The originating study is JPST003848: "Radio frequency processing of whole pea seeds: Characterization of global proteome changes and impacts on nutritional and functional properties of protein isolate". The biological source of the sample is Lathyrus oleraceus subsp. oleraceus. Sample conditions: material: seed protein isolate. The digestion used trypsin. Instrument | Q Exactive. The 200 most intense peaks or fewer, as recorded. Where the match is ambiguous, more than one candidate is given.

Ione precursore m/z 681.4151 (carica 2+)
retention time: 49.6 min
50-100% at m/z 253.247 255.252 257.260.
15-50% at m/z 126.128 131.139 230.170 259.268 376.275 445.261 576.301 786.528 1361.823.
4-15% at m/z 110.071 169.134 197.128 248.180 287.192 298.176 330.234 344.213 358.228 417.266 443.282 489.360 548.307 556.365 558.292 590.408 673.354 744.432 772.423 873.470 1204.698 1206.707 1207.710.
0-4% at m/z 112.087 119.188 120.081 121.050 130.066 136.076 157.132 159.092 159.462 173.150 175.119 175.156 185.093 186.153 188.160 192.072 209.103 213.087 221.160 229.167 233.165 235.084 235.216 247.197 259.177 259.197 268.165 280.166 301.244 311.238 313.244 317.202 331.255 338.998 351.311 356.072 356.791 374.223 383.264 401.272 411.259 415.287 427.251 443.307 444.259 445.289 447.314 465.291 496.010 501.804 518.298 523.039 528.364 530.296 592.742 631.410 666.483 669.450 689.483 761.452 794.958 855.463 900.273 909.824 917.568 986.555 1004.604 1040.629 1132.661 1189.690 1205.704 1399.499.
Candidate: [+229.1629]-GASMPVTLK[+229.1629] (0.99)
Modifications: a TMT 6/10/11-plex tag on the N-terminus and a TMT 6/10/11-plex tag on K9 | Calculated monoisotopic mass: 1360.8154 Da | Error: +0.2 ppm | Share of listed intensity explained: 49% | Bonds covered: 8 of 8 | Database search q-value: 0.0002 | Stretches of unproven order: none
Matched peaks: tag reporter 126.128, tag reporter 131.139, whole tag 230.170, a1 259.197, int PVT-H2O 280.166, b1 287.192, int PVT 298.176, a2 330.234, b2 358.228, y1 376.275, int PVTL 411.259, a3 417.266, b3-H2O 427.251, b3 445.261, y2 489.360, a4 548.307, b4-H2O 558.292, b4 576.301, y3 590.408, b5 673.354, a6 744.432, b6 772.423, y5 786.528, b7-H2O 855.463, b7 873.470, y6 917.568, b8 986.555, y7 1004.604, precursor 1361.823